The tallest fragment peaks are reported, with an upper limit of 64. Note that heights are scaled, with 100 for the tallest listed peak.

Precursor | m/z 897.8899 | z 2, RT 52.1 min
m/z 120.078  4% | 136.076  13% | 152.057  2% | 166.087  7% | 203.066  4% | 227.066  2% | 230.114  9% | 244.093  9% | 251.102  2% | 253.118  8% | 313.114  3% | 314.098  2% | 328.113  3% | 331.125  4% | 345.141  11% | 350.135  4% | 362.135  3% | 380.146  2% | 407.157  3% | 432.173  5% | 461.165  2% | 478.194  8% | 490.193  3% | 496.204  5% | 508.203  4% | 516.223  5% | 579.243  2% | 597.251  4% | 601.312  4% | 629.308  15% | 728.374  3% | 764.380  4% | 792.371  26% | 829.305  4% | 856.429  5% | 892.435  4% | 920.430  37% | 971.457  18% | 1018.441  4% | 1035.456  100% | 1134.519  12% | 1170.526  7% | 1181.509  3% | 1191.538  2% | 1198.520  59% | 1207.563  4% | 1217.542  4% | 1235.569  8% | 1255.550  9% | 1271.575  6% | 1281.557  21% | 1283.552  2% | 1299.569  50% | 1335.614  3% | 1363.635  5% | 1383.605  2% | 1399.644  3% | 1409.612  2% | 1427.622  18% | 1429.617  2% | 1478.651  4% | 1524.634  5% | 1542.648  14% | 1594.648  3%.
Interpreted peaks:
136.08 → Y immonium
166.09 → y1
203.07 → int(DS)
230.11 → int(TQ)
244.09 → int(QD)
253.12 → y2
313.11 → int(QDS-H2O)
331.13 → int(QDS)
345.14 → int(TQD)
350.14 → y3-H2O
362.14 → int(DYT-H2O)
380.15 → int(DYT)
407.16 → int(YQD)
432.17 → int(TQDS)
478.19 → y4-H2O
496.20 → y4
508.20 → int(QDYT)
516.22 → b4
579.24 → y5-H2O
597.25 → y5
601.31 → a5
629.31 → b5
728.37 → b6-CH4SO
764.38 → a6
792.37 → b6
856.43 → b7-CH4SO
892.44 → a7
920.43 → b7
971.46 → b8-CH4SO
1035.46 → b8
1134.52 → b9-CH4SO
1170.53 → a9
1198.52 → b9
1235.57 → b10-CH4SO
1271.58 → a10
1281.56 → b10-H2O
1299.57 → b10
1363.64 → b11-CH4SO
1409.61 → b11-H2O
1427.62 → b11
1478.65 → b12-CH4SO
1524.63 → b12-H2O
1542.65 → b12
Match: M(ox)PRDIYQDYTQDSF - 99%
Modifications: oxidation on M1
Molecular formula: C78H111N19O28S
Precursor error: +4.8 ppm
Explained intensity: 89%
Cleavages seen: 10 of 13
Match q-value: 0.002
Source protein: NF-kappa-B-repressing factor (NKRF, O15226)
Taxon: Homo sapiens

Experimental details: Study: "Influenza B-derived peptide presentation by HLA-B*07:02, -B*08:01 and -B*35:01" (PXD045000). This sample is of Homo sapiens origin. Experimental condition: strain: C1R.B*35:01; material: B-lymphoblastoid cells; genotype: transfected with HLA-B*35:01; treatment: uninfected; extract: HLA class I peptides immunopurified with W6/32 antibody; fraction: pool 2. These are peptides measured without any protease digest. Source instrument: Q Exactive.